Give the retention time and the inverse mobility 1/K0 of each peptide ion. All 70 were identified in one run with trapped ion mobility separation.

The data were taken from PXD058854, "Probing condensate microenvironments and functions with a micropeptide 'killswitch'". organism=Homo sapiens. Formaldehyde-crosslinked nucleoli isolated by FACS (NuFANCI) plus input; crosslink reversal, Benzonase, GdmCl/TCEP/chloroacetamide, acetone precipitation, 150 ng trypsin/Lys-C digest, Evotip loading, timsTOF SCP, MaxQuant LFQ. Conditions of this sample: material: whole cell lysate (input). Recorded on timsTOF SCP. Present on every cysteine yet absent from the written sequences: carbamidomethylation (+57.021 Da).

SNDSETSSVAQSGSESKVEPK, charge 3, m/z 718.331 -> 1/K0 0.955, RT 14.0 min
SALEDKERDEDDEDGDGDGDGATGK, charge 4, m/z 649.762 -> 1/K0 0.903, RT 12.1 min
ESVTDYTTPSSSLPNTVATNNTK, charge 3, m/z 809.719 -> 1/K0 0.951, RT 31.8 min
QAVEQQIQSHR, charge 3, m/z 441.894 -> 1/K0 0.721, RT 13.2 min
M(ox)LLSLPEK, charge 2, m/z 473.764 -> 1/K0 0.801, RT 32.4 min
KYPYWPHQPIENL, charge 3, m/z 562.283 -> 1/K0 0.754, RT 38.2 min
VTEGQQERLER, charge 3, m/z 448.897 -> 1/K0 0.745, RT 11.9 min
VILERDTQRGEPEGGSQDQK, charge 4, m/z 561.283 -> 1/K0 0.847, RT 14.0 min
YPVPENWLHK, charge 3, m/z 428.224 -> 1/K0 0.712, RT 34.0 min
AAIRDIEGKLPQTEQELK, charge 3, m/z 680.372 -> 1/K0 0.958, RT 31.0 min
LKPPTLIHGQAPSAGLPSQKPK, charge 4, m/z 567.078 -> 1/K0 0.907, RT 27.5 min
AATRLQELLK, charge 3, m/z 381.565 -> 1/K0 0.731, RT 29.5 min
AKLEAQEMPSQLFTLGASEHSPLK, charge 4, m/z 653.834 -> 1/K0 0.923, RT 43.4 min
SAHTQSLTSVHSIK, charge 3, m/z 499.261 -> 1/K0 0.825, RT 15.5 min
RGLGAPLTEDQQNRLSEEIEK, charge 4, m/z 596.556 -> 1/K0 0.873, RT 31.1 min
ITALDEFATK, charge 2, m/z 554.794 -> 1/K0 0.856, RT 33.8 min
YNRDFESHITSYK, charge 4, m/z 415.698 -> 1/K0 0.742, RT 20.8 min
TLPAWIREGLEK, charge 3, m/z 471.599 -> 1/K0 0.770, RT 39.8 min
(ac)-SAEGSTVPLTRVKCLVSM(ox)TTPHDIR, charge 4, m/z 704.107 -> 1/K0 0.903, RT 51.4 min
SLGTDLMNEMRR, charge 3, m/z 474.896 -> 1/K0 0.768, RT 36.9 min
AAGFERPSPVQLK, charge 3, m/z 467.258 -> 1/K0 0.735, RT 26.0 min
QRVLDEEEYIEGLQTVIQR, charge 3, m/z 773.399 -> 1/K0 1.010, RT 47.1 min
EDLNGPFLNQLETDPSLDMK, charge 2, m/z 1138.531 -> 1/K0 1.237, RT 49.5 min
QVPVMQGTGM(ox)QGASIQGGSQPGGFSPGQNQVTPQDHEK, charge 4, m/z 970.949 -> 1/K0 1.101, RT 34.3 min
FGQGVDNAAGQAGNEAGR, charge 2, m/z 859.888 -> 1/K0 1.039, RT 17.6 min
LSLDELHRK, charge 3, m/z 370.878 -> 1/K0 0.669, RT 20.8 min
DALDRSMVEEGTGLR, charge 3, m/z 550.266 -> 1/K0 0.784, RT 29.7 min
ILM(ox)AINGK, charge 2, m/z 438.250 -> 1/K0 0.769, RT 27.5 min
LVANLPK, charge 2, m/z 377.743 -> 1/K0 0.716, RT 22.9 min
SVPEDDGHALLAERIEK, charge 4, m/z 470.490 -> 1/K0 0.762, RT 27.7 min
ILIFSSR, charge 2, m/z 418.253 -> 1/K0 0.771, RT 35.5 min
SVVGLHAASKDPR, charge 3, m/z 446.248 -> 1/K0 0.744, RT 14.1 min
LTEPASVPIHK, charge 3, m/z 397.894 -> 1/K0 0.732, RT 21.4 min
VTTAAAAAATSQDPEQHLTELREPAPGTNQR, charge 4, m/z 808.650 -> 1/K0 1.042, RT 30.2 min
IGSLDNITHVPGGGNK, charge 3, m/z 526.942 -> 1/K0 0.762, RT 28.4 min
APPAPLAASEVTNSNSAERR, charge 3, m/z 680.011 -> 1/K0 0.915, RT 23.8 min
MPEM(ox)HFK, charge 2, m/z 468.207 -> 1/K0 0.803, RT 22.7 min
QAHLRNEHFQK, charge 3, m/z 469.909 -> 1/K0 0.761, RT 11.1 min
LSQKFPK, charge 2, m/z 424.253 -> 1/K0 0.804, RT 13.7 min
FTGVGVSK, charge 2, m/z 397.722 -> 1/K0 0.729, RT 17.3 min
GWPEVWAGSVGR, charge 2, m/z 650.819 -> 1/K0 0.896, RT 42.4 min
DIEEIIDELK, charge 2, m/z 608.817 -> 1/K0 0.907, RT 53.5 min
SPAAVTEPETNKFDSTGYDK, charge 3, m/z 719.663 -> 1/K0 0.940, RT 24.0 min
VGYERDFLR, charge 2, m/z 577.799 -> 1/K0 0.912, RT 25.4 min
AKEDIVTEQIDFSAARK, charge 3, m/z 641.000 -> 1/K0 0.879, RT 30.2 min
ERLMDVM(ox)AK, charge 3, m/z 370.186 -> 1/K0 0.686, RT 25.3 min
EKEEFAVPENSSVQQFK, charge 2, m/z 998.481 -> 1/K0 1.147, RT 30.5 min
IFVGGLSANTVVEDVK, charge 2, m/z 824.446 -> 1/K0 1.086, RT 43.6 min
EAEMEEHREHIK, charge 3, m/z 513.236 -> 1/K0 0.763, RT 11.1 min
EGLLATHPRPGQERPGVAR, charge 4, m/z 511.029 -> 1/K0 0.837, RT 18.0 min
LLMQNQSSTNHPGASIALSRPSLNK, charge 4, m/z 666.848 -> 1/K0 0.943, RT 30.9 min
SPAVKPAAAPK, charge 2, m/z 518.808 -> 1/K0 0.852, RT 11.8 min
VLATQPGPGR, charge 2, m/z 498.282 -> 1/K0 0.808, RT 14.4 min
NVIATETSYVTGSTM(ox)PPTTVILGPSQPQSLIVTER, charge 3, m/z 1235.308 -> 1/K0 1.175, RT 51.5 min
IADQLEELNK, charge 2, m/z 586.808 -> 1/K0 0.877, RT 26.8 min
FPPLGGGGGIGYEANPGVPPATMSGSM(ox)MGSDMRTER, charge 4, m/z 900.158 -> 1/K0 1.154, RT 42.9 min
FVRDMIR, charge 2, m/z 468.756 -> 1/K0 0.822, RT 19.7 min
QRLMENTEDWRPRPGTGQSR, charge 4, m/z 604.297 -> 1/K0 0.845, RT 21.2 min
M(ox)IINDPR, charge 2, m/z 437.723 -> 1/K0 0.790, RT 20.7 min
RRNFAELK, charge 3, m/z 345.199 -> 1/K0 0.696, RT 13.2 min
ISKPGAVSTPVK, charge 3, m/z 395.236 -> 1/K0 0.766, RT 16.1 min
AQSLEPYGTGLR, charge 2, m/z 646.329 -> 1/K0 0.940, RT 27.1 min
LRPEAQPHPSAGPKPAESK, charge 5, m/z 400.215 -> 1/K0 0.764, RT 12.0 min
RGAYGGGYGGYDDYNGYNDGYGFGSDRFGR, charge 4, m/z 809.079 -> 1/K0 1.020, RT 34.3 min
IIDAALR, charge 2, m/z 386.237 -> 1/K0 0.741, RT 22.4 min
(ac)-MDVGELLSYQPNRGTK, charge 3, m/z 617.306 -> 1/K0 0.841, RT 48.3 min
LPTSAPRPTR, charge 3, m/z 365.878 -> 1/K0 0.718, RT 14.2 min
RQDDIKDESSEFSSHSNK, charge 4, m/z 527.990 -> 1/K0 0.840, RT 14.3 min
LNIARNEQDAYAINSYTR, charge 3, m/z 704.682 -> 1/K0 0.971, RT 30.1 min
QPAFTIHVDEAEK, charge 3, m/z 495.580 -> 1/K0 0.785, RT 29.1 min